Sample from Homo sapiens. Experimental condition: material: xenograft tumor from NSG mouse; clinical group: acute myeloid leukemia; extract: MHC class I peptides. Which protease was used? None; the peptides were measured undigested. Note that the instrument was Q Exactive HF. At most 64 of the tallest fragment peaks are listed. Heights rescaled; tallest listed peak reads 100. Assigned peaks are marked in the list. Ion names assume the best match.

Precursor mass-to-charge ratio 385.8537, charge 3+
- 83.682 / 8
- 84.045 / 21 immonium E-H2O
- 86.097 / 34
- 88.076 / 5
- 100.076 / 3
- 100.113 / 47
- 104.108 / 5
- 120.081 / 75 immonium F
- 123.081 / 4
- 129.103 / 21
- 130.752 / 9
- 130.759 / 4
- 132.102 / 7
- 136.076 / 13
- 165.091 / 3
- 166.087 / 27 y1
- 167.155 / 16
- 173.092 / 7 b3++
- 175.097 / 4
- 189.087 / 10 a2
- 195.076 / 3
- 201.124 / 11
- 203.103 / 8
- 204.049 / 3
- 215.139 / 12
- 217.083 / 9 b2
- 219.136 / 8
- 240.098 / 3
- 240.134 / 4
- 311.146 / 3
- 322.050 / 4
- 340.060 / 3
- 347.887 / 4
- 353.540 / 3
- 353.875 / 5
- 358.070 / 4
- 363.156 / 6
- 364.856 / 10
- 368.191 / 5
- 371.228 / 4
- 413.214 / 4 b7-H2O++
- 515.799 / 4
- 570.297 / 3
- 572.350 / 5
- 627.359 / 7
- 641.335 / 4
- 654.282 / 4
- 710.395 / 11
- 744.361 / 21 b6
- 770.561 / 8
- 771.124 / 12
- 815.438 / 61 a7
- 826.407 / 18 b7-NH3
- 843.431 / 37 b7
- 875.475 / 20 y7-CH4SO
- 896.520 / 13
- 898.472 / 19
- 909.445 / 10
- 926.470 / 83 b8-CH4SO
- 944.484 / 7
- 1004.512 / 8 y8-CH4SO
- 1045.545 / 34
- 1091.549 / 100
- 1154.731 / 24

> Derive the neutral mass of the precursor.
That works out to 1154.539 Da: (m/z − 1.00728) × 3.

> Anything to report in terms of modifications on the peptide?
Yes. The peptide carries the following: oxidation on M8.

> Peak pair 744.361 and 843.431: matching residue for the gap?
Between the peaks lies a gap of 99.070, matching valine (V), for which the residue mass is 99.068.

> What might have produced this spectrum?
SEKRENVM[+15.9949]F (0.98)

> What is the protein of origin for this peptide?
Monoacylglycerol lipase ABHD2 (ABHD2, P08910), residues 360 to 368.

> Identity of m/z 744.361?
The peak at m/z 744.361 comes from b6, that is, the first 6 residues (SEKREN), charge 1+.

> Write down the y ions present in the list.
y1.